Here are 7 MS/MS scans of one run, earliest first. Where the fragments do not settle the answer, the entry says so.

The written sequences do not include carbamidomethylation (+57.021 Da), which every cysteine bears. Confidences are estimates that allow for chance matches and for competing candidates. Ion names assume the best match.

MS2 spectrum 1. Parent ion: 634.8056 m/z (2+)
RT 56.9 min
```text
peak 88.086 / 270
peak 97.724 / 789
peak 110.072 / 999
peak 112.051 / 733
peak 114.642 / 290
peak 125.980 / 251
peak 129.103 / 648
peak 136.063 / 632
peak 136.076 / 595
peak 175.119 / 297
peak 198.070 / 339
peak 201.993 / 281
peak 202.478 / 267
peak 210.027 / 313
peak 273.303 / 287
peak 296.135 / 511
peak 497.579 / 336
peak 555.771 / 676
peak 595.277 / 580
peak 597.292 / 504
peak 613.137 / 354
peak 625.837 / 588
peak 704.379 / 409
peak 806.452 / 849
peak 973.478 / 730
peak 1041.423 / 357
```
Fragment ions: -
Shortlist: no confident match

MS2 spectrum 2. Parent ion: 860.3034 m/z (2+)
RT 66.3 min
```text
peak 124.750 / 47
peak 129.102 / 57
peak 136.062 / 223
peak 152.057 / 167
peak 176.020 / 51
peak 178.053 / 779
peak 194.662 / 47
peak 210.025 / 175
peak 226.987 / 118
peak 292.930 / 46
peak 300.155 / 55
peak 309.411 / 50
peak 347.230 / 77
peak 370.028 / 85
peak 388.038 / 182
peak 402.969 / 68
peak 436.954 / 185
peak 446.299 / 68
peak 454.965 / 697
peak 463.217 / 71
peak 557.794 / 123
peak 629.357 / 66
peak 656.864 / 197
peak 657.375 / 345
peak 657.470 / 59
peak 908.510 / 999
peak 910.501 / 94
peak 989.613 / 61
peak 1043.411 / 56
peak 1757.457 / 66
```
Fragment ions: -
Shortlist: unknown

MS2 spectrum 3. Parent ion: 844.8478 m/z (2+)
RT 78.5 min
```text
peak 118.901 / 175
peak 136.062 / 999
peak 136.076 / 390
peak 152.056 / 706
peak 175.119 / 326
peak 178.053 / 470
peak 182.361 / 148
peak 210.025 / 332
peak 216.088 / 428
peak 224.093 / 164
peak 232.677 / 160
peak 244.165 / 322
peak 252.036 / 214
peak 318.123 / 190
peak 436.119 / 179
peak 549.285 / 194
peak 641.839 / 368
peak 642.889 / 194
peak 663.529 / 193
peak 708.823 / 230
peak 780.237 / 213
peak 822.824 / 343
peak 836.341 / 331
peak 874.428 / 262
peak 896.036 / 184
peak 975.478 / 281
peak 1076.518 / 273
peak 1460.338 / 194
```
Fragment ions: -
Shortlist: unknown

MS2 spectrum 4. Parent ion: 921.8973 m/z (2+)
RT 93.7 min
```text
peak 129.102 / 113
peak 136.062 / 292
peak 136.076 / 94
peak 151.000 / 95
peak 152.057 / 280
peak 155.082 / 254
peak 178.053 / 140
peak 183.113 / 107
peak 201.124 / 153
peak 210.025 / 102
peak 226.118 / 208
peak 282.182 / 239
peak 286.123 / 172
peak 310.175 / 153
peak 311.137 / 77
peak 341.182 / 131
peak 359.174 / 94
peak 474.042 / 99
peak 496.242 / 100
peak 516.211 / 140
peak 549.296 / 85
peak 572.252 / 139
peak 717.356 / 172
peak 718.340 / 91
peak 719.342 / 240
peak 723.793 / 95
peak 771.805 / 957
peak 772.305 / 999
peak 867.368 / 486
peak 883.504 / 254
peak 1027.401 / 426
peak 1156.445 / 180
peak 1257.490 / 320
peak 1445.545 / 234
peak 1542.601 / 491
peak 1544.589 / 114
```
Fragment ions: -
Shortlist: no peptide assigned
Several fragments fit a peptide of similar m/z: ISVPGMTECPNCGEYK (2+), giving 201.124 is b2 | 310.175 is y2 | 496.242 is y4 | 867.368 is y7 | 1027.401 is y8 | 1156.445 is y9 | 1257.490 is y10 | 1445.545 is y12 | 1542.601 is y13

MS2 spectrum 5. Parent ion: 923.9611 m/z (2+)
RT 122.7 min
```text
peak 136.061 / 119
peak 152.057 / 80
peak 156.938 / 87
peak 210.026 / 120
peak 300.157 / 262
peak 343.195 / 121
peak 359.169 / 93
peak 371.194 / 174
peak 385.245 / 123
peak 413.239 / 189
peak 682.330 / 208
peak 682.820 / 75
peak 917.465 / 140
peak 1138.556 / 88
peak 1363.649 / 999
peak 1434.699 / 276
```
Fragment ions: 300.157 is b3 | 385.245 is a4 | 413.239 is b4 | 1434.699 is y14
Shortlist:
#1 EIGLPISTDNASWGGTTK (0.60)
#2 none of these (0.40)

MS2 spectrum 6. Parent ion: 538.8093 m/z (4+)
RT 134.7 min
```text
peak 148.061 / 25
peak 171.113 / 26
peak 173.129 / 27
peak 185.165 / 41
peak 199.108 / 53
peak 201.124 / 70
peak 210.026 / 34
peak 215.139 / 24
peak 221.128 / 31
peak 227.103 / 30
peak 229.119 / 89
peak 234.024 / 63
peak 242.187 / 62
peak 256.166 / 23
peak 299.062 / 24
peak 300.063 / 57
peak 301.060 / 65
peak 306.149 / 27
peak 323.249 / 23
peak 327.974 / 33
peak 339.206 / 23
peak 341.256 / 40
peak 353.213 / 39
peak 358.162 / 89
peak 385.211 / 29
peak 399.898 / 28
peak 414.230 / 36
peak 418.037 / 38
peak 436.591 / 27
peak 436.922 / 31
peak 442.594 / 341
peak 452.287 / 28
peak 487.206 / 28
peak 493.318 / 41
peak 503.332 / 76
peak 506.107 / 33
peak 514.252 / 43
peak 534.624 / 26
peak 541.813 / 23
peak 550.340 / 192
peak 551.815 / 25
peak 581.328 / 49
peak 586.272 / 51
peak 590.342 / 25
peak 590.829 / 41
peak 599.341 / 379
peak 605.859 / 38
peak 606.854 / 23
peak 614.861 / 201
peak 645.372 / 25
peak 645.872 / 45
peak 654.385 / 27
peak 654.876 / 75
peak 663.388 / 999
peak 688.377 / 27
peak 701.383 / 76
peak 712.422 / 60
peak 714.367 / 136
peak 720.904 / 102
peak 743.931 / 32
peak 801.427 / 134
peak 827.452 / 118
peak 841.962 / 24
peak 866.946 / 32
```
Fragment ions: -
Shortlist: unidentified

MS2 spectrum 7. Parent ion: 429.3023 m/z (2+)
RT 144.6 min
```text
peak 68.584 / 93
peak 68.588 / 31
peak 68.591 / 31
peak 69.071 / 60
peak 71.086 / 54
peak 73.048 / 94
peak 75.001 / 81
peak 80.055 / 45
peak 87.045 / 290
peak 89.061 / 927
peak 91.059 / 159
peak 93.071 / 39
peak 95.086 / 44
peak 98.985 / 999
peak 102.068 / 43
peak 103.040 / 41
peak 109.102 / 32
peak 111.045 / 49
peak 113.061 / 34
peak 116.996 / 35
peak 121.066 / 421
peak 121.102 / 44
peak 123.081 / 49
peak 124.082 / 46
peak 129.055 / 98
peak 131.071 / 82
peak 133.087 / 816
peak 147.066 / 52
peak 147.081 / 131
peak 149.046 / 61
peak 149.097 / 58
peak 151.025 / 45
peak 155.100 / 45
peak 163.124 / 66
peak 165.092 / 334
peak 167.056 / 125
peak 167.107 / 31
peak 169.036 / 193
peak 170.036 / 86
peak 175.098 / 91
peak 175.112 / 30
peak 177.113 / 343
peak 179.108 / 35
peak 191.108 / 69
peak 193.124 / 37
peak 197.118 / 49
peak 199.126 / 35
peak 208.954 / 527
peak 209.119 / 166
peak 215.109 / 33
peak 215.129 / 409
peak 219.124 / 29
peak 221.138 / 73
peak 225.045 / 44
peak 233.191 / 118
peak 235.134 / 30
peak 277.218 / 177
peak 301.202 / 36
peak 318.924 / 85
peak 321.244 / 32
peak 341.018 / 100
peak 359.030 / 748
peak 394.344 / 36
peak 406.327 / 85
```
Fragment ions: -
Shortlist: no peptide assigned

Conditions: The sample material stems from Staphylococcus aureus. Sample conditions: material: cytoplasmic proteins; method: label-free nanoLC-MS/MS. Peptides were produced with trypsin as the protease.